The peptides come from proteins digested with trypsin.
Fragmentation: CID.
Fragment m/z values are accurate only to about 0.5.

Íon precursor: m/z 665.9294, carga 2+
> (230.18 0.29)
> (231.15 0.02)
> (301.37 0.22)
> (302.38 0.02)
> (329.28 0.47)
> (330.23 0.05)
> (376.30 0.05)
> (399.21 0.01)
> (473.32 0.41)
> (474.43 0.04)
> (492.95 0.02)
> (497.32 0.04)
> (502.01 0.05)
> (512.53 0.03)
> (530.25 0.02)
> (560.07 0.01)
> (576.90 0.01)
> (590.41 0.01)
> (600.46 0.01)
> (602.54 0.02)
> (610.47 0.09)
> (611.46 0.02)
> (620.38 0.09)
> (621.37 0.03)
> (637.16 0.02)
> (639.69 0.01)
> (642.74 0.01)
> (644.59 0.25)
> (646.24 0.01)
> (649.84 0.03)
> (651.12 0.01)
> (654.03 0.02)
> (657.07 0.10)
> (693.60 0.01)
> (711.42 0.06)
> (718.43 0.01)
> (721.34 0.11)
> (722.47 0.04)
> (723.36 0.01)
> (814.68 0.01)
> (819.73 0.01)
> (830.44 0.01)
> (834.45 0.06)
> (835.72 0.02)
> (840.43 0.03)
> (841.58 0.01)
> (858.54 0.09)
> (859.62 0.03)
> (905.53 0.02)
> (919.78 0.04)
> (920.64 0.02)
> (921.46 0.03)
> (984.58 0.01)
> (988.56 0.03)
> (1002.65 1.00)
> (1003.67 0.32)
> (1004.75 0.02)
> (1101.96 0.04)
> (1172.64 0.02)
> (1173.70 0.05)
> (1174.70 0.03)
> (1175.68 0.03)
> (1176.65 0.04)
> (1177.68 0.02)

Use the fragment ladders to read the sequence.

Since the precursor at m/z 665.9294 has charge 2+, its neutral mass is 1329.844 Da.

In the y series, reading runs from the C-terminus and begins at water plus a proton (19.018):
y1 376.30: +357.28 = K(+229.16)
y2 473.32: +97.02 = P
y3 620.38: +147.06 = F
y4 721.34: +100.96 = T
y5 834.45: +113.11 = L/I
y7 1002.65: +168.20 = perhaps A + P (order unknown)
Spacing between the final y ion and MH+: 328.20 = V with the terminal +229.16

b ions read from the N-terminal end; the starting point is a proton (1.007):
b1 329.28: +328.27 = V with the terminal +229.16
b3 497.32: +168.04 = perhaps A + P (order unknown)
b4 610.47: +113.15 = L/I
b5 711.42: +100.95 = T
b6 858.54: +147.12 = F
Last b -> MH+ - H2O (whole peptide): 454.30 = perhaps K(+229.16) + P (order unknown)

Reading, N- to C-terminus: [TMT6plex]-V{168.04}LTFPK[TMT6plex] (unresolved stretches are given as masses). L = Leu or Ile.

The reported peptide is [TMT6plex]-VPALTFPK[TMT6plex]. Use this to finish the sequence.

The gap of 168.04 is PA, calculated 168.090.
The peptide's calculated mass is 1329.843 Da.

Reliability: confident, 99%
Fragment annotation: 301.37 = a1 | 329.28 = b1 | 376.30 = y1 | 473.32 = y2 | 474.43 = y2+i | 497.32 = b3 | 502.01 = y7^2 | 610.47 = b4 | 611.46 = b4+i | 620.38 = y3 | 621.37 = y3+i | 657.07 = precursor-H2O^2 | 711.42 = b5 | 721.34 = y4 | 722.47 = y4+i | 834.45 = y5 | 840.43 = b6-H2O | 841.58 = b6-H2O+i | 858.54 = b6 | 859.62 = b6+i | 1002.65 = y7 | 1003.67 = y7+i